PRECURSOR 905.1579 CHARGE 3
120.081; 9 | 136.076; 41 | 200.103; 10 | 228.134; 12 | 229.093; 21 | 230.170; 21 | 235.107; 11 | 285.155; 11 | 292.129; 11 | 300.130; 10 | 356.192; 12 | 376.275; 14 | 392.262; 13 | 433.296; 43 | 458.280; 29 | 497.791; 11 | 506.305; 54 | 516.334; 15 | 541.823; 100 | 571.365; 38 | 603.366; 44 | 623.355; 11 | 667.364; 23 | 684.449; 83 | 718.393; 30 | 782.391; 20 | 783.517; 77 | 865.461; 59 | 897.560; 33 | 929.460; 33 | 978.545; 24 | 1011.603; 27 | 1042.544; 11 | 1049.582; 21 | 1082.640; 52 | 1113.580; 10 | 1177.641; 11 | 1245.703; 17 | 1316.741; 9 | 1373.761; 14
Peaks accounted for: imm. F 120.081; imm. Y 136.076; internal QA 200.103; internal VQ 228.134; internal NN 229.093; cleaved tag 230.170; internal AY 235.107; internal GVQ 285.155; internal YAG 292.129; internal NNA 300.130; internal AGVQ 356.192; y1 376.275; y2 433.296; b2 458.280; y3-CH4SO 516.334; b3 571.365; y4-CH4SO 603.366; y4 667.364; b4 684.449; y5-CH4SO 718.393; y5 782.391; b5 783.517; y6-CH4SO 865.461; b6 897.560; y6 929.460; y7-CH4SO 978.545; b7 1011.603; y7 1042.544; y8-CH4SO 1049.582; b8 1082.640; y8 1113.580; y9-CH4SO 1177.641; b9 1245.703; b10 1316.741; b11 1373.761
Top candidate: (tmt)-LDILVNNAYAGVQAIFDSM(ox)GK(tmt)
Confidence: confident, 99%
Modifications: a TMT 6/10/11-plex tag on the N-terminus, oxidation on M19 and a TMT 6/10/11-plex tag on K21; Chemical formula: C116[13C]8H199N27[15N]2O36S; Theoretical neutral mass: 2712.4562 Da; Intensity explained: 83%; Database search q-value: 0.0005; From protein: Dehydrogenase/reductase (SDR family) member 1 (A0A8C5F8E7); Position in protein: 84-104; Taxon: Gadus morhua; Stretches of unproven order: L1-D2, V12-Q13, S18-M19

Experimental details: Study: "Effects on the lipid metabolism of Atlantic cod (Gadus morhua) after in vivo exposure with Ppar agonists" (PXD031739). The sample material stems from Gadus morhua. Recorded for this sample: material: liver. Proteins were proteolysed with trypsin. Spectra were acquired by HCD fragmentation; the instrument was Q Exactive.